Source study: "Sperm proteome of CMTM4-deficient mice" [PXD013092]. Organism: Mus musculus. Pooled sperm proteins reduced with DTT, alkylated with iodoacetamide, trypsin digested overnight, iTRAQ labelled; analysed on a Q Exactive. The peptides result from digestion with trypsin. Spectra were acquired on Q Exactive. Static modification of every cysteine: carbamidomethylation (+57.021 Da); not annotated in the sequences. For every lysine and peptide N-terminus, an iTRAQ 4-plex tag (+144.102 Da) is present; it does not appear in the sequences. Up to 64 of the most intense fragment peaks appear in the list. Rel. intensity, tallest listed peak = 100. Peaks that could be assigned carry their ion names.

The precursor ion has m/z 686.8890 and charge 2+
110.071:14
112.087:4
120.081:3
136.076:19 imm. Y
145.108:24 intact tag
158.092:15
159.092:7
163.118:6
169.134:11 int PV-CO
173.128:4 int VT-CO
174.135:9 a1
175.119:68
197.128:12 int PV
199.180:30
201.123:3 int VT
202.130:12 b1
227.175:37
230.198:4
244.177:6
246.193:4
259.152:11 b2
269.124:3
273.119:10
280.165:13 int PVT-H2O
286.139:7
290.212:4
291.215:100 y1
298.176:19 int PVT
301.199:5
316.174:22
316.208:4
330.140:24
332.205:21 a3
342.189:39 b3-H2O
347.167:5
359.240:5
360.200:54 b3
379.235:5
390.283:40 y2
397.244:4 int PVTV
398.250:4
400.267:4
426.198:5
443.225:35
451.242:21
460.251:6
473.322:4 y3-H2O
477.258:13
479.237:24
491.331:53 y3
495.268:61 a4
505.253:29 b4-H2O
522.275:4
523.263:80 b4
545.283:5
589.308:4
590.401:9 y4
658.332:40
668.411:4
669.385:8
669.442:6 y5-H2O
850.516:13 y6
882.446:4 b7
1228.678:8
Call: GGTYYPVTVK (0.99)
Chemical formula: C59[13C]6H101N13[15N]2O17; Mass error: -0.5 ppm; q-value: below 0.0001; Protein's organism: Mus musculus; Measured neutral mass: 1371.763 Da; Order not shown by the fragments: Y5-P6